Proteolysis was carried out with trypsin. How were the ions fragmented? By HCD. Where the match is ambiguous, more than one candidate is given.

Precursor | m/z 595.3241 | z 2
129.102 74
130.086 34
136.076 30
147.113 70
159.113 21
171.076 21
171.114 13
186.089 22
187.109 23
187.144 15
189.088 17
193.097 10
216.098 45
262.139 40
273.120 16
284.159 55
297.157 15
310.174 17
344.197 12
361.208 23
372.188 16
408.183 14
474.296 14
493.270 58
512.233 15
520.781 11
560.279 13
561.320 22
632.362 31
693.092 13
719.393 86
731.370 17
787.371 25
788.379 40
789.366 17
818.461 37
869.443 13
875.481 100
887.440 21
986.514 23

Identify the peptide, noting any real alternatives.
VSQGVSASLVDK [0.99]

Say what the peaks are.
129.102: y1-H2O; 130.086: y1-NH3; 147.113: y1; 159.113: a2; 186.089: int. QG; 187.109: b2; 216.098: int. SQ; 262.139: y2; 273.120: int. SQG; 297.157: b3-H2O; 361.208: y3; 372.188: b4; 474.296: y4; 493.270: y10-H2O++; 561.320: y5; 632.362: y6; 719.393: y7; 818.461: y8; 875.481: y9; 986.514: y10-NH3

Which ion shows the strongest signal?
The signal at m/z 875.481 corresponds to y9, namely the last 9 residues (GVSASLVDK), charge 1+.

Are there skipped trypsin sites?
Zero missed sites.

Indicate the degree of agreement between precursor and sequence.
The error is -1.2 ppm, given a calculated m/z of 595.3248.

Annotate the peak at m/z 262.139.
What appears at m/z 262.139 is y2, namely the last 2 residues (DK), charge 1+.